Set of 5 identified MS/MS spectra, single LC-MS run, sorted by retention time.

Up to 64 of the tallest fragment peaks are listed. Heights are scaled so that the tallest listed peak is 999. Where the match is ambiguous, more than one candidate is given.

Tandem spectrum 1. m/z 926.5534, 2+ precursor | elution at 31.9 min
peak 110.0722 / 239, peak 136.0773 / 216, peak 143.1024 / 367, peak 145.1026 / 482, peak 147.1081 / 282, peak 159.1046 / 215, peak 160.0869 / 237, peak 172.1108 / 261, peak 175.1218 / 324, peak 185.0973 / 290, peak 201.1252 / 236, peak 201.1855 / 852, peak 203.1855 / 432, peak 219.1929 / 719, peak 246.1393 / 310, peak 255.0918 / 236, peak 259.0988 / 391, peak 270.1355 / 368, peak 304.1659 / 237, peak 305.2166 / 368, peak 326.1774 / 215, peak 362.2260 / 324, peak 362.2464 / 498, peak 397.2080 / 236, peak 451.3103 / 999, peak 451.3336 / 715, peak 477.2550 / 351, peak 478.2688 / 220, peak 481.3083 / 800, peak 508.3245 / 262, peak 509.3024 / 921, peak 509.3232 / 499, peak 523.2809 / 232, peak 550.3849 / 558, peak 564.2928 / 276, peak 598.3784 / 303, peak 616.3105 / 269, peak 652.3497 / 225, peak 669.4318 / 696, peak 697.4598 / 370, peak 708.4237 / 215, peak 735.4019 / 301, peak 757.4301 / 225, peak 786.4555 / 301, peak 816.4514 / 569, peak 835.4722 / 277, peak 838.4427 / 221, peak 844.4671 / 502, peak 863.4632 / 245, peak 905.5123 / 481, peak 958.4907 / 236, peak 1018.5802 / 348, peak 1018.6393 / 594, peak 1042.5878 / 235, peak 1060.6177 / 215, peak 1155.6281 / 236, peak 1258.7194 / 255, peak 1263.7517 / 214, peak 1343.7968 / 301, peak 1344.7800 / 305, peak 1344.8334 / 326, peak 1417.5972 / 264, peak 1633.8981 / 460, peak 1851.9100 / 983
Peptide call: [+304.2054]-GFPEVALHFVK[+304.2054], probability 0.99
Peak identities:
peak 110.0722 / 239 imm H, peak 136.0773 / 216 none, peak 143.1024 / 367 none, peak 145.1026 / 482 none, peak 147.1081 / 282 none, peak 159.1046 / 215 none, peak 160.0869 / 237 none, peak 172.1108 / 261 none, peak 175.1218 / 324 none, peak 185.0973 / 290 none, peak 201.1252 / 236 none, peak 201.1855 / 852 none, peak 203.1855 / 432 none, peak 219.1929 / 719 none, peak 246.1393 / 310 none, peak 255.0918 / 236 none, peak 259.0988 / 391 none, peak 270.1355 / 368 none, peak 304.1659 / 237 none, peak 305.2166 / 368 none, peak 326.1774 / 215 none, peak 362.2260 / 324 none, peak 362.2464 / 498 none, peak 397.2080 / 236 int PEVA, peak 451.3103 / 999 y1, peak 451.3336 / 715 none, peak 477.2550 / 351 none, peak 478.2688 / 220 none, peak 481.3083 / 800 a2, peak 508.3245 / 262 none, peak 509.3024 / 921 b2, peak 509.3232 / 499 none, peak 523.2809 / 232 none, peak 550.3849 / 558 y2, peak 564.2928 / 276 none, peak 598.3784 / 303 none, peak 616.3105 / 269 none, peak 652.3497 / 225 none, peak 669.4318 / 696 none, peak 697.4598 / 370 y3, peak 708.4237 / 215 none, peak 735.4019 / 301 b4, peak 757.4301 / 225 none, peak 786.4555 / 301 none, peak 816.4514 / 569 b5-H2O, peak 835.4722 / 277 none, peak 838.4427 / 221 none, peak 844.4671 / 502 none, peak 863.4632 / 245 none, peak 905.5123 / 481 b6, peak 958.4907 / 236 none, peak 1018.5802 / 348 b7, peak 1018.6393 / 594 y6, peak 1042.5878 / 235 none, peak 1060.6177 / 215 none, peak 1155.6281 / 236 b8, peak 1258.7194 / 255 none, peak 1263.7517 / 214 none, peak 1343.7968 / 301 y9, peak 1344.7800 / 305 none, peak 1344.8334 / 326 none, peak 1417.5972 / 264 none, peak 1633.8981 / 460 none, peak 1851.9100 / 983 none

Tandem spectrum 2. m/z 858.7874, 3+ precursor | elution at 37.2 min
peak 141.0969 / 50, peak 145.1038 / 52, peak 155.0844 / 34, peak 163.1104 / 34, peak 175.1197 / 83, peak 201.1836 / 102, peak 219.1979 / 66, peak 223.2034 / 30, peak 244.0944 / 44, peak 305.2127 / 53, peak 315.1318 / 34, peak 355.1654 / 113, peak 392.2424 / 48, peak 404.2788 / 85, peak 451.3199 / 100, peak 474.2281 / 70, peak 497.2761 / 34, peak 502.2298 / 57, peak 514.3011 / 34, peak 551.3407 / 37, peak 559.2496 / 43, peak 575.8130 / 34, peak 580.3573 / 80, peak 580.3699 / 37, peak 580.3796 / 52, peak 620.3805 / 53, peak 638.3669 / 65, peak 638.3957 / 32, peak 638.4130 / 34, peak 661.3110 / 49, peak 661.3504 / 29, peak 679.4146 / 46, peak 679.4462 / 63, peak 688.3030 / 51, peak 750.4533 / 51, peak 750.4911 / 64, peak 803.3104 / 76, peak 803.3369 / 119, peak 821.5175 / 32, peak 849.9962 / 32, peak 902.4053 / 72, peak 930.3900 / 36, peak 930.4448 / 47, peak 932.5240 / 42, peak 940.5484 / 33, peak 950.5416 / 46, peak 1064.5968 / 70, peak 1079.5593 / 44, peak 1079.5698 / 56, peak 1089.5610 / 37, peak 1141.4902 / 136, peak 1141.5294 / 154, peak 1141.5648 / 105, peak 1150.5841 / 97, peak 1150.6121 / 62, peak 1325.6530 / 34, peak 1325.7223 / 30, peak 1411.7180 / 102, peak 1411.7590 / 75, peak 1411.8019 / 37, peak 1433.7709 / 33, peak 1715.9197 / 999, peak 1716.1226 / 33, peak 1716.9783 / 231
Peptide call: [+304.2054]-VFSPGSAEAVALPNPGDYHWR, probability 0.90
Peak identities:
peak 141.0969 / 50 none, peak 145.1038 / 52 none, peak 155.0844 / 34 none, peak 163.1104 / 34 none, peak 175.1197 / 83 y1, peak 201.1836 / 102 none, peak 219.1979 / 66 none, peak 223.2034 / 30 none, peak 244.0944 / 44 none, peak 305.2127 / 53 whole tag, peak 315.1318 / 34 none, peak 355.1654 / 113 none, peak 392.2424 / 48 none, peak 404.2788 / 85 b1, peak 451.3199 / 100 none, peak 474.2281 / 70 none, peak 497.2761 / 34 none, peak 502.2298 / 57 none, peak 514.3011 / 34 none, peak 551.3407 / 37 b2, peak 559.2496 / 43 none, peak 575.8130 / 34 none, peak 580.3573 / 80 none, peak 580.3699 / 37 none, peak 580.3796 / 52 none, peak 620.3805 / 53 b3-H2O, peak 638.3669 / 65 none, peak 638.3957 / 32 none, peak 638.4130 / 34 none, peak 661.3110 / 49 y4, peak 661.3504 / 29 none, peak 679.4146 / 46 none, peak 679.4462 / 63 none, peak 688.3030 / 51 none, peak 750.4533 / 51 none, peak 750.4911 / 64 none, peak 803.3104 / 76 none, peak 803.3369 / 119 none, peak 821.5175 / 32 none, peak 849.9962 / 32 none, peak 902.4053 / 72 none, peak 930.3900 / 36 none, peak 930.4448 / 47 none, peak 932.5240 / 42 b7-H2O, peak 940.5484 / 33 none, peak 950.5416 / 46 b7, peak 1064.5968 / 70 none, peak 1079.5593 / 44 none, peak 1079.5698 / 56 b8, peak 1089.5610 / 37 none, peak 1141.4902 / 136 none, peak 1141.5294 / 154 y9, peak 1141.5648 / 105 none, peak 1150.5841 / 97 none, peak 1150.6121 / 62 b9, peak 1325.6530 / 34 y11, peak 1325.7223 / 30 none, peak 1411.7180 / 102 none, peak 1411.7590 / 75 none, peak 1411.8019 / 37 none, peak 1433.7709 / 33 b12, peak 1715.9197 / 999 none, peak 1716.1226 / 33 none, peak 1716.9783 / 231 none

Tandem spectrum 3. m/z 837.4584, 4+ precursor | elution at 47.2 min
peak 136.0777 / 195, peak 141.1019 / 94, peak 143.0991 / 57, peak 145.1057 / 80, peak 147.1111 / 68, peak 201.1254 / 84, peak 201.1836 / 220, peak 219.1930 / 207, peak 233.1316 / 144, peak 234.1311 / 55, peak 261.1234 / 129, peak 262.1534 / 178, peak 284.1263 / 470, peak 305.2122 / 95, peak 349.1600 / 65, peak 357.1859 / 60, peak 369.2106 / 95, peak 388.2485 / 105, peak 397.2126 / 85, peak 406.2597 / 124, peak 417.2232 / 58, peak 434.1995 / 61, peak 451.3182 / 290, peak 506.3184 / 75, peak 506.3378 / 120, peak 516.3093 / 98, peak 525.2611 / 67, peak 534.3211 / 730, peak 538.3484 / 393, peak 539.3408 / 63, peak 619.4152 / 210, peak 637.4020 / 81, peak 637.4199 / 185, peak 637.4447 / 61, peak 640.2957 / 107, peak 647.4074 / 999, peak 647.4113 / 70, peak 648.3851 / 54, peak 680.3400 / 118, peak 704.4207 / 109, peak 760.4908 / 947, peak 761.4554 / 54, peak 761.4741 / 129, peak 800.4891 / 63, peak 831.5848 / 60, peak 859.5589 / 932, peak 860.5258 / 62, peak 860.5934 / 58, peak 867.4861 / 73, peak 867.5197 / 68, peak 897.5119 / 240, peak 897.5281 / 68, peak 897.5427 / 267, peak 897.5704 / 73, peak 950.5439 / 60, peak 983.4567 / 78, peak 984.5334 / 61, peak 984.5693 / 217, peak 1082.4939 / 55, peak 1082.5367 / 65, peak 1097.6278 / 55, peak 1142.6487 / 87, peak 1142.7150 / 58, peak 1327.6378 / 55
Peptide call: [+304.2054]-TQILVPADIQDSSASASNFLSPYVSK[+304.2054], probability 0.90
Peak identities:
peak 136.0777 / 195 imm Y, peak 141.1019 / 94 none, peak 143.0991 / 57 none, peak 145.1057 / 80 none, peak 147.1111 / 68 none, peak 201.1254 / 84 int LS, peak 201.1836 / 220 none, peak 219.1930 / 207 none, peak 233.1316 / 144 none, peak 234.1311 / 55 none, peak 261.1234 / 129 int PY, peak 262.1534 / 178 none, peak 284.1263 / 470 int PAD, peak 305.2122 / 95 whole tag, peak 349.1600 / 65 none, peak 357.1859 / 60 none, peak 369.2106 / 95 none, peak 388.2485 / 105 none, peak 397.2126 / 85 none, peak 406.2597 / 124 b1, peak 417.2232 / 58 none, peak 434.1995 / 61 none, peak 451.3182 / 290 y1, peak 506.3184 / 75 a2, peak 506.3378 / 120 none, peak 516.3093 / 98 b2-H2O, peak 525.2611 / 67 none, peak 534.3211 / 730 b2, peak 538.3484 / 393 y2, peak 539.3408 / 63 none, peak 619.4152 / 210 a3, peak 637.4020 / 81 none, peak 637.4199 / 185 y3, peak 637.4447 / 61 none, peak 640.2957 / 107 int PADIQD, peak 647.4074 / 999 b3, peak 647.4113 / 70 none, peak 648.3851 / 54 none, peak 680.3400 / 118 none, peak 704.4207 / 109 none, peak 760.4908 / 947 b4, peak 761.4554 / 54 none, peak 761.4741 / 129 none, peak 800.4891 / 63 y4, peak 831.5848 / 60 none, peak 859.5589 / 932 b5, peak 860.5258 / 62 none, peak 860.5934 / 58 none, peak 867.4861 / 73 none, peak 867.5197 / 68 none, peak 897.5119 / 240 none, peak 897.5281 / 68 y5, peak 897.5427 / 267 none, peak 897.5704 / 73 none, peak 950.5439 / 60 none, peak 983.4567 / 78 none, peak 984.5334 / 61 none, peak 984.5693 / 217 y6, peak 1082.4939 / 55 none, peak 1082.5367 / 65 none, peak 1097.6278 / 55 none, peak 1142.6487 / 87 none, peak 1142.7150 / 58 none, peak 1327.6378 / 55 none

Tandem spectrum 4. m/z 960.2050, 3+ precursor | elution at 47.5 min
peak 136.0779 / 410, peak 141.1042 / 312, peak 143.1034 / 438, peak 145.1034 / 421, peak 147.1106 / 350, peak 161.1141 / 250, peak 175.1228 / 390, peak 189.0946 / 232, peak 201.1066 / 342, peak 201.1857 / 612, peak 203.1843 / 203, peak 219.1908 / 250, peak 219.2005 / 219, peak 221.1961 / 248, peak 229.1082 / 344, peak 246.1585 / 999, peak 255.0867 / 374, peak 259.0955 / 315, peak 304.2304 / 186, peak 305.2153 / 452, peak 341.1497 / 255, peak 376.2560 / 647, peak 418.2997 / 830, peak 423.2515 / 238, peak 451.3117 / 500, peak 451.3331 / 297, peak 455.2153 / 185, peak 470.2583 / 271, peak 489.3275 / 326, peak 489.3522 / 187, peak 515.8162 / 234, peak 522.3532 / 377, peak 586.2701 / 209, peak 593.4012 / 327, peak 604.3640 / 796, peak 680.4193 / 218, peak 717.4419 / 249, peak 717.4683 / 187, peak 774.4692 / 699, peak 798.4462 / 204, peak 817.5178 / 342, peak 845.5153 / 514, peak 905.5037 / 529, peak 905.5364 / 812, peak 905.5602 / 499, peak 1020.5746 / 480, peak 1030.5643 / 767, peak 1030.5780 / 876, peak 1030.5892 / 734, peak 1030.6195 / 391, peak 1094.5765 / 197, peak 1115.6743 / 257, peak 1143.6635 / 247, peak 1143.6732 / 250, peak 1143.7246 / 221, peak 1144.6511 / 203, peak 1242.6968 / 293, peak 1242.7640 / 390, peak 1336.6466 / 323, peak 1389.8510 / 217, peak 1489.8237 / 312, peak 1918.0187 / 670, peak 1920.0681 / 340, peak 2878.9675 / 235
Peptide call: [+304.2054]-AIDLGAQGIVFPMIQDPQSAAK[+304.2054], probability 0.99
Peak identities:
peak 136.0779 / 410 none, peak 141.1042 / 312 none, peak 143.1034 / 438 none, peak 145.1034 / 421 none, peak 147.1106 / 350 none, peak 161.1141 / 250 none, peak 175.1228 / 390 none, peak 189.0946 / 232 none, peak 201.1066 / 342 none, peak 201.1857 / 612 none, peak 203.1843 / 203 none, peak 219.1908 / 250 none, peak 219.2005 / 219 none, peak 221.1961 / 248 none, peak 229.1082 / 344 none, peak 246.1585 / 999 none, peak 255.0867 / 374 none, peak 259.0955 / 315 none, peak 304.2304 / 186 none, peak 305.2153 / 452 whole tag, peak 341.1497 / 255 none, peak 376.2560 / 647 b1, peak 418.2997 / 830 none, peak 423.2515 / 238 none, peak 451.3117 / 500 y1, peak 451.3331 / 297 none, peak 455.2153 / 185 none, peak 470.2583 / 271 none, peak 489.3275 / 326 b2, peak 489.3522 / 187 none, peak 515.8162 / 234 none, peak 522.3532 / 377 y2, peak 586.2701 / 209 none, peak 593.4012 / 327 y3, peak 604.3640 / 796 b3, peak 680.4193 / 218 y4, peak 717.4419 / 249 b4, peak 717.4683 / 187 none, peak 774.4692 / 699 b5, peak 798.4462 / 204 none, peak 817.5178 / 342 none, peak 845.5153 / 514 b6, peak 905.5037 / 529 none, peak 905.5364 / 812 y6, peak 905.5602 / 499 none, peak 1020.5746 / 480 y7, peak 1030.5643 / 767 none, peak 1030.5780 / 876 b8, peak 1030.5892 / 734 none, peak 1030.6195 / 391 none, peak 1094.5765 / 197 none, peak 1115.6743 / 257 a9, peak 1143.6635 / 247 b9, peak 1143.6732 / 250 none, peak 1143.7246 / 221 none, peak 1144.6511 / 203 none, peak 1242.6968 / 293 none, peak 1242.7640 / 390 none, peak 1336.6466 / 323 none, peak 1389.8510 / 217 none, peak 1489.8237 / 312 y11, peak 1918.0187 / 670 none, peak 1920.0681 / 340 none, peak 2878.9675 / 235 none

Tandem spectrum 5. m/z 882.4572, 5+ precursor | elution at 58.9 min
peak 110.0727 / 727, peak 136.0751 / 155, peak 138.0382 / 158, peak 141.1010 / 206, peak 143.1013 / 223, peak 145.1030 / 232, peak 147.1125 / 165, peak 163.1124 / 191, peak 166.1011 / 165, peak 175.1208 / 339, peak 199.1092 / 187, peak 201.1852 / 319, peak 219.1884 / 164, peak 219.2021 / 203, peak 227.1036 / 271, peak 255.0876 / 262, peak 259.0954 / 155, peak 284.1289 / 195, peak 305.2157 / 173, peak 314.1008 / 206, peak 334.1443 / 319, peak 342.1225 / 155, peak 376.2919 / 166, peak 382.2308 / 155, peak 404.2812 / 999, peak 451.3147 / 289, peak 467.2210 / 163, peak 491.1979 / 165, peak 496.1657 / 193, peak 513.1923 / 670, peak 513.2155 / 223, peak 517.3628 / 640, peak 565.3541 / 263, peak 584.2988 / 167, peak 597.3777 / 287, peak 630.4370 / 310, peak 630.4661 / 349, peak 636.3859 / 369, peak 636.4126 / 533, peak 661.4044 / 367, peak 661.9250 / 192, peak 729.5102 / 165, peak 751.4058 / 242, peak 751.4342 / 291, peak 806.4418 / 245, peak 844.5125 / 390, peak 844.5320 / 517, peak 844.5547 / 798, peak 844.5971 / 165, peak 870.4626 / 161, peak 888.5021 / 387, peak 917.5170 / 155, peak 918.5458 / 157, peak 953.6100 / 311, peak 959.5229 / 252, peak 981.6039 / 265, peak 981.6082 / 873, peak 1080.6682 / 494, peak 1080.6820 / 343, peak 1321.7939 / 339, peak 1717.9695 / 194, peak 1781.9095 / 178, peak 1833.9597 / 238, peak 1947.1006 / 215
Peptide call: [+304.2054]-VIIVDHVLQPEGNDLFDDTGFAFDMMLLAHNAGGK[+304.2054], probability 0.90
Peak identities:
peak 110.0727 / 727 imm H, peak 136.0751 / 155 none, peak 138.0382 / 158 none, peak 141.1010 / 206 none, peak 143.1013 / 223 none, peak 145.1030 / 232 none, peak 147.1125 / 165 none, peak 163.1124 / 191 none, peak 166.1011 / 165 none, peak 175.1208 / 339 none, peak 199.1092 / 187 none, peak 201.1852 / 319 none, peak 219.1884 / 164 none, peak 219.2021 / 203 none, peak 227.1036 / 271 none, peak 255.0876 / 262 none, peak 259.0954 / 155 none, peak 284.1289 / 195 none, peak 305.2157 / 173 none, peak 314.1008 / 206 none, peak 334.1443 / 319 none, peak 342.1225 / 155 none, peak 376.2919 / 166 a1, peak 382.2308 / 155 none, peak 404.2812 / 999 b1, peak 451.3147 / 289 y1, peak 467.2210 / 163 none, peak 491.1979 / 165 int DMML, peak 496.1657 / 193 none, peak 513.1923 / 670 int PEGND, peak 513.2155 / 223 none, peak 517.3628 / 640 b2, peak 565.3541 / 263 y3, peak 584.2988 / 167 none, peak 597.3777 / 287 b8^2, peak 630.4370 / 310 b3, peak 630.4661 / 349 none, peak 636.3859 / 369 y4, peak 636.4126 / 533 none, peak 661.4044 / 367 b9^2, peak 661.9250 / 192 none, peak 729.5102 / 165 b4, peak 751.4058 / 242 none, peak 751.4342 / 291 none, peak 806.4418 / 245 none, peak 844.5125 / 390 none, peak 844.5320 / 517 none, peak 844.5547 / 798 b5, peak 844.5971 / 165 none, peak 870.4626 / 161 y6-NH3, peak 888.5021 / 387 none, peak 917.5170 / 155 b14^2, peak 918.5458 / 157 none, peak 953.6100 / 311 none, peak 959.5229 / 252 none, peak 981.6039 / 265 b6, peak 981.6082 / 873 none, peak 1080.6682 / 494 b7, peak 1080.6820 / 343 none, peak 1321.7939 / 339 b9, peak 1717.9695 / 194 none, peak 1781.9095 / 178 none, peak 1833.9597 / 238 b14, peak 1947.1006 / 215 b15

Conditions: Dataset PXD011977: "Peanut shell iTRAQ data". The sample was obtained from Arachis hypogaea. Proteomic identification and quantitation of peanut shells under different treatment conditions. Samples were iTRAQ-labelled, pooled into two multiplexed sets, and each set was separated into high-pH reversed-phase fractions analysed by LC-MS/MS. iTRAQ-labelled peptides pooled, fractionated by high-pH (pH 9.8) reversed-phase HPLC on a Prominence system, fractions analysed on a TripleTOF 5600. Conditions of this sample: run type: fraction series; material: shell; extract: high-pH reversed-phase peptide fraction; itraq channels: mixed treatment conditions. Enzymatic digestion was performed using trypsin. Note that the instrument was TripleTOF 5600.